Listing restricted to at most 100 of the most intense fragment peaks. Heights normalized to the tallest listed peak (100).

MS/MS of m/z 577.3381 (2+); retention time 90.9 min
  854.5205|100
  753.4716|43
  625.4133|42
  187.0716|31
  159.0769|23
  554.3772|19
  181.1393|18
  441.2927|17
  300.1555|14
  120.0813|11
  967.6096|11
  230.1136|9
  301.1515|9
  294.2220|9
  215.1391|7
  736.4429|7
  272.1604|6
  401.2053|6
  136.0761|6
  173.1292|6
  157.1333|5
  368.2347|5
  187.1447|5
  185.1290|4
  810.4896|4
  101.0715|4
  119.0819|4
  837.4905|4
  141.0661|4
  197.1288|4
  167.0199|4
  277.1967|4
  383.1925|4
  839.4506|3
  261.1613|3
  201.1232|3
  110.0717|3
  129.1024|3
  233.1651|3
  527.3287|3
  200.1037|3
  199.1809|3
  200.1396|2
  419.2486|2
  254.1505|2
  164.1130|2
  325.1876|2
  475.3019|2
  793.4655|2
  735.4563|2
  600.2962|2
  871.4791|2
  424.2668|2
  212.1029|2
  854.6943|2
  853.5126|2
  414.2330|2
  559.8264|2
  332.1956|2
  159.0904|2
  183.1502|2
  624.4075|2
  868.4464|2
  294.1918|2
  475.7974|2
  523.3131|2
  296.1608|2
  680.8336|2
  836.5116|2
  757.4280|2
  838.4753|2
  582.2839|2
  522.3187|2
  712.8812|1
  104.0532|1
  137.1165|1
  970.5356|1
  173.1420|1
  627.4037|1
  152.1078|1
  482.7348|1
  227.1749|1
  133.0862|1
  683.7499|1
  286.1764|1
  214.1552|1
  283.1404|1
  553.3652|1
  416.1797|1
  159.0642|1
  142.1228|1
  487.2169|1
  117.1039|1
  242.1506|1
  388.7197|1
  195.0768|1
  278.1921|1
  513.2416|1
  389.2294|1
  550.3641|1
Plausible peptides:
1) DAITQALFLR[+6.0201] (confidence 99%)
Theoretical neutral mass: 1152.6598 Da | Error: +1.6 ppm | Matched intensity: 79% | Bonds covered: 8 of 9 | Taxon: Homo sapiens | Precursor neutral mass: 1152.662 Da | Order not fixed by the main ion series: D1-A2
Ion assignments:
| m/z | ion |
|---|---|
| 181.1393 | y1 +R[+6.0201] |
| 294.2220 | y2 +L |
| 441.2927 | y3 +F |
| 554.3772 | y4 +L |
| 625.4133 | y5 +A |
| 753.4716 | y6 +Q |
| 854.5205 | y7 +T |
| 967.6096 | y8 +I |
| 187.0716 | b2 +DA |
| 300.1555 | b3 +I |
| 401.2053 | b4 +T |
| 600.2962 | b6 +QA |
| 164.1130 | y1-NH3 |
| 277.1967 | y2-NH3 |
| 424.2668 | y3-NH3 |
| 736.4429 | y6-NH3 |
| 836.5116 | y7-H2O |
| 837.4905 | y7-NH3 |
| 419.2486 | y7-NH3 2+ |
| 475.3019 | y8-H2O 2+ |
| 475.7974 | y8-NH3 2+ |
| 383.1925 | b4-H2O |
| 582.2839 | b6-H2O |
| 159.0769 | a2 |
| 272.1604 | a3 |
| 157.1333 | int. AI-CO |
| 185.1290 | int. AI |
| 187.1447 | int. IT-CO |
| 197.1288 | int. IT-H2O |
| 200.1037 | int. QA |
| 212.1029 | int. TQ-H2O |
| 215.1391 | int. IT |
| 230.1136 | int. TQ |
| 233.1651 | int. LF-CO |
| 261.1613 | int. LF |
| 283.1404 | int. TQA-H2O |
| 286.1764 | int. AIT |
| 301.1515 | int. TQA |
| 332.1956 | int. ALF |
| 414.2330 | int. AITQ |
| 101.0715 | immonium Q |
| 120.0813 | immonium F |

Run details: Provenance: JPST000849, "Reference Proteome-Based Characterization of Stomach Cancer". Sample from Homo sapiens. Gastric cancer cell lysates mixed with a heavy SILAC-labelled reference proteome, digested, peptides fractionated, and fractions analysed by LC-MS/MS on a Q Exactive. Digested with trypsin. Mass spectrometer Q Exactive, fragmentation HCD.